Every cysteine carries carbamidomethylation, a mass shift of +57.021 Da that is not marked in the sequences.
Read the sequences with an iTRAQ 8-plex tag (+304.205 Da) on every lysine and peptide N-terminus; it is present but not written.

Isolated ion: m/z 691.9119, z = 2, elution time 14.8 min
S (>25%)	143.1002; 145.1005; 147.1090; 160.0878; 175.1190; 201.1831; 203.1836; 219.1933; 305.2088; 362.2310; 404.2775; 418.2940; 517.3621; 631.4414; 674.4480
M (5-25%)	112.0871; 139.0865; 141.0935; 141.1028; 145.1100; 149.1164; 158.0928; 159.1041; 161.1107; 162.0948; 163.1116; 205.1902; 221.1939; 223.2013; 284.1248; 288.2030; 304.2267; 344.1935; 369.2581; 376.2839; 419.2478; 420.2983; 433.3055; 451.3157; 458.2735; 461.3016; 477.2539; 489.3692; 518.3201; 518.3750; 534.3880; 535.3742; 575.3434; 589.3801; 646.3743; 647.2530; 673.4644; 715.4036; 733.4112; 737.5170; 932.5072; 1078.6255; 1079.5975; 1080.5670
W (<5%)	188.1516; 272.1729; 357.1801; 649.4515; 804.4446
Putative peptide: GVNASAQK [good]
Chemical formula: C45[13C]14H103N17[15N]2O18
Calculated mass: 1381.8139 Da
Precursor mass error: -3.4 ppm
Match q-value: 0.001
From protein: Spectrin beta chain, non-erythrocytic 1 (SPTBN1, Q01082)
Location: 586-593
Protein's organism: Homo sapiens
Measured neutral mass: 1381.809 Da
Explained peaks:
mz,ion
451.3157,y1
362.2310,b1
461.3016,b2
575.3434,b3
646.3743,b4
733.4112,b5
804.4446,b6
932.5072,b7
715.4036,b5-H2O
433.3055,a2
305.2088,cleaved tag

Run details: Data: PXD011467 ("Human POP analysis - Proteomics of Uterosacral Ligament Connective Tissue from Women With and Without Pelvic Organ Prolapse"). Taxonomy: Homo sapiens. Proteins were proteolysed with trypsin. These spectra were measured on Q Exactive.